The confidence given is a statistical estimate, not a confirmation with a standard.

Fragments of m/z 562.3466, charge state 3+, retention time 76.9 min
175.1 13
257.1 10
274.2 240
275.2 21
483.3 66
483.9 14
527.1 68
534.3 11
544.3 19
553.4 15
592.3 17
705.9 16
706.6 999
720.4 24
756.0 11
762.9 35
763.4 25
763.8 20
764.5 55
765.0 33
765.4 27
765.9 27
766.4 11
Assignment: (+304.21)-LK(+304.21)DFALDVR (0.99)
Modifications: a TMTpro tag on the N-terminus and a TMTpro tag on K2
Theoretical neutral mass: 1684.0169 Da
Matched intensity: 75%
Bonds covered: 2 of 8
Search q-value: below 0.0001
Matched peaks: y2+ at 274.2, b3++ at 483.3, b7++ at 706.6, y6+ at 720.4

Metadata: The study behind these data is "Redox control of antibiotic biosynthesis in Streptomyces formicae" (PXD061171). The sample was prepared from Streptomyces formicae. Recorded for this sample: material: whole-cell biomass; medium: SFM agar; time: 5 days growth. Peptides were generated by digestion with trypsin. Spectra were acquired by CID fragmentation; the instrument was Orbitrap Eclipse. Expect fragment mass errors of up to 0.5 m/z.